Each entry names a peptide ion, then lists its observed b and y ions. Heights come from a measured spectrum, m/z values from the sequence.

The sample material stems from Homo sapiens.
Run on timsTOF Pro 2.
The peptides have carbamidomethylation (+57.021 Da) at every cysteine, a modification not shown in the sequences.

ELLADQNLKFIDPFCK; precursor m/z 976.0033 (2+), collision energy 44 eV
mz=454.212 int=0.58 (y_3+)
mz=551.265 int=0.99 (y_4+)
mz=666.292 int=0.95 (y_5+)
mz=670.341 int=0.67 (b_6+)
mz=779.376 int=0.41 (y_6+)
mz=784.384 int=0.24 (b_7+)
mz=897.468 int=0.16 (b_8+)
mz=926.444 int=0.83 (y_7+)
mz=1167.623 int=0.43 (y_9+)
mz=1172.631 int=1.00 (b_10+)
mz=1285.715 int=0.15 (b_11+)
mz=1400.742 int=0.55 (b_12+)
mz=1409.725 int=0.34 (y_11+)

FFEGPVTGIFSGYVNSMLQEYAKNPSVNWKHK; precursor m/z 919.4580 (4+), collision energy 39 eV
mz=295.144 int=0.21 (b_2+)
mz=406.232 int=0.79 (y_6++)
mz=424.187 int=0.37 (b_3+)
mz=481.208 int=0.45 (b_4+)
mz=654.862 int=0.49 (y_11++)
mz=677.329 int=0.20 (b_6+)
mz=712.389 int=0.35 (y_5+)
mz=778.377 int=0.34 (b_7+)
mz=800.915 int=0.53 (y_13++)
mz=835.398 int=0.34 (b_8+)
mz=898.489 int=0.28 (y_7+)
mz=921.487 int=0.05 (y_15++)
mz=948.483 int=0.55 (b_9+)
mz=995.542 int=0.31 (y_8+)
mz=1030.523 int=0.40 (y_17++)
mz=1087.544 int=0.72 (y_18++)
mz=1095.551 int=0.33 (b_10+)
mz=1109.585 int=0.48 (y_9+)
mz=1137.078 int=0.92 (y_19++)
mz=1182.583 int=0.33 (b_11+)
mz=1239.604 int=0.20 (b_12+)
mz=1247.121 int=0.51 (y_21++)
mz=1290.637 int=0.35 (y_22++)
mz=1364.171 int=0.45 (y_23++)
mz=1402.668 int=0.12 (b_13+)
mz=1449.224 int=0.45 (y_25++)
mz=1499.748 int=1.00 (y_26++)

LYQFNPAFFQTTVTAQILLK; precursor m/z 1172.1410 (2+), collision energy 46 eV
mz=405.213 int=0.84 (b_3+)
mz=552.282 int=0.94 (b_4+)
mz=614.424 int=0.81 (y_5+)
mz=666.325 int=1.00 (b_5+)
mz=685.461 int=0.64 (y_6+)
mz=786.508 int=0.59 (y_7+)
mz=834.414 int=0.55 (b_7+)
mz=981.483 int=0.44 (b_8+)
mz=986.624 int=0.28 (y_9+)
mz=1087.672 int=0.33 (y_10+)
mz=1128.551 int=0.31 (b_9+)
mz=1215.731 int=0.40 (y_11+)
mz=1256.610 int=0.61 (b_10+)
mz=1357.658 int=0.50 (b_11+)
mz=1362.799 int=0.43 (y_12+)
mz=1658.821 int=0.48 (b_14+)
mz=1677.957 int=0.14 (y_15+)

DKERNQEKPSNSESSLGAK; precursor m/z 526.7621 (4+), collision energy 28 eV
mz=446.722 int=0.60 (y_9++)
mz=475.287 int=0.60 (y_5+)
mz=562.320 int=1.00 (y_6+)
mz=563.286 int=0.94 (b_9++)
mz=602.812 int=0.51 (y_12++)
mz=606.802 int=0.89 (b_10++)
mz=663.823 int=0.22 (b_11++)
mz=691.362 int=0.49 (y_7+)
mz=707.339 int=0.45 (b_12++)
mz=771.861 int=0.62 (b_13++)
mz=778.394 int=0.32 (y_8+)
mz=858.893 int=0.52 (b_15++)
mz=1028.512 int=0.39 (b_8+)
mz=1076.522 int=0.30 (y_11+)

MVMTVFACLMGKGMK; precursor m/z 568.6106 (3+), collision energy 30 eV
mz=231.116 int=0.65 (b_2+)
mz=335.175 int=0.10 (y_3+)
mz=463.204 int=0.25 (b_4+)
mz=498.245 int=0.87 (y_9++)
mz=520.291 int=0.35 (y_5+)
mz=571.780 int=0.36 (y_10++)
mz=621.314 int=0.47 (y_11++)
mz=651.332 int=0.50 (y_6+)
mz=671.838 int=1.00 (y_12++)
mz=737.358 int=0.40 (y_13++)
mz=764.416 int=0.27 (y_7+)
mz=786.892 int=0.46 (y_14++)
mz=924.446 int=0.27 (y_8+)
mz=940.409 int=0.33 (b_8+)
mz=995.484 int=0.54 (y_9+)
mz=1053.493 int=0.25 (b_9+)
mz=1142.552 int=0.27 (y_10+)
mz=1241.620 int=0.27 (y_11+)
mz=1342.668 int=0.17 (y_12+)

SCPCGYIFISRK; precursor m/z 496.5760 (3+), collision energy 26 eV
mz=390.246 int=0.12 (y_3+)
mz=492.287 int=0.38 (y_8++)
mz=503.330 int=0.40 (y_4+)
mz=562.175 int=0.12 (b_5+)
mz=572.303 int=0.44 (y_9++)
mz=620.829 int=1.00 (y_10++)
mz=650.398 int=0.34 (y_5+)
mz=725.238 int=0.20 (b_6+)
mz=763.482 int=0.28 (y_6+)
mz=926.546 int=0.32 (y_7+)
mz=983.567 int=0.25 (y_8+)
mz=985.391 int=0.10 (b_8+)
mz=1143.598 int=0.17 (y_9+)
mz=1240.651 int=0.16 (y_10+)

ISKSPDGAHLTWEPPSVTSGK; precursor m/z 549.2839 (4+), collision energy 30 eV
mz=291.166 int=0.24 (y_3+)
mz=386.714 int=0.49 (y_8++)
mz=392.214 int=0.32 (y_4+)
mz=416.250 int=0.22 (b_4+)
mz=491.282 int=0.22 (y_5+)
mz=554.293 int=0.50 (b_11++)
mz=578.314 int=0.24 (y_6+)
mz=647.333 int=0.50 (b_12++)
mz=651.340 int=0.47 (y_12++)
mz=675.367 int=1.00 (y_7+)
mz=685.352 int=0.15 (b_7+)
mz=711.854 int=0.56 (b_13++)
mz=760.381 int=0.44 (b_14++)
mz=772.420 int=0.25 (y_8+)
mz=783.899 int=0.09 (y_15++)
mz=841.413 int=0.30 (y_16++)
mz=893.448 int=0.19 (b_9+)
mz=1107.579 int=0.25 (b_11+)
mz=1422.701 int=0.40 (b_13+)